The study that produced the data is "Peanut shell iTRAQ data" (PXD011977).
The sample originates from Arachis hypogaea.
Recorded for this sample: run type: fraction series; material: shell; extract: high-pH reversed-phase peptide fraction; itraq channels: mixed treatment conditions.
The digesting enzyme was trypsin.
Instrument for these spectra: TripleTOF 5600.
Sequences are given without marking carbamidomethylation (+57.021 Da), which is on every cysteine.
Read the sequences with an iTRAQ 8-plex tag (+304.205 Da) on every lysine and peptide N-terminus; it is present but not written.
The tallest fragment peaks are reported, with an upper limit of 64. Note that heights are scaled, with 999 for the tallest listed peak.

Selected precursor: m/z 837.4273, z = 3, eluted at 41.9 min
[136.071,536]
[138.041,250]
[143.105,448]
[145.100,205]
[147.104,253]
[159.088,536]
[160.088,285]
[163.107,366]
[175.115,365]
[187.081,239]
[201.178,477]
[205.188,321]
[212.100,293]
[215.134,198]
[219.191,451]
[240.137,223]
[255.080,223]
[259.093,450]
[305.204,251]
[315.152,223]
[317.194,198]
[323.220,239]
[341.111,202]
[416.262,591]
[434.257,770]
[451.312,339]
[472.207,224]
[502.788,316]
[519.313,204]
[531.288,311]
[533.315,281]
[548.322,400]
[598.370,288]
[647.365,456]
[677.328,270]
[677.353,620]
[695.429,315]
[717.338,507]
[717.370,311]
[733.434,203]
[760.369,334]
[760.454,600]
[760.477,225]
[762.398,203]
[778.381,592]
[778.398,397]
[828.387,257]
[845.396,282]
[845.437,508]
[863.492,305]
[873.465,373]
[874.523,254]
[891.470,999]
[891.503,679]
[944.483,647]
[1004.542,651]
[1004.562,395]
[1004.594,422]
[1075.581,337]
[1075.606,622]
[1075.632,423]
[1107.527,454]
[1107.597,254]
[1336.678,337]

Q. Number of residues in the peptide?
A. Its length is 21 residues.

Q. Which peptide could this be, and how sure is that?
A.
1. ENETLLAVGTAYVQGEDVAAR	confident

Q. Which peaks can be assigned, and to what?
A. 317.19 y3+; 416.26 y4+; 434.26 b1+; 531.29 y5+; 677.35 b3+; 760.37 b4-H2O+; 778.38 b4+; 828.39 y8-NH3+; 845.40 y8+; 873.47 b5-H2O+; 891.47 b5+; 944.48 y9+; 1004.56 b6+; 1075.61 b7+; 1107.53 y10+

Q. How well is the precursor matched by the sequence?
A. Calculated m/z 837.4395 implies an error of -14.6 ppm.

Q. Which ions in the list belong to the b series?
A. b1, b3, b4, b5, b6 and b7.

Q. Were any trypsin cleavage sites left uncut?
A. None.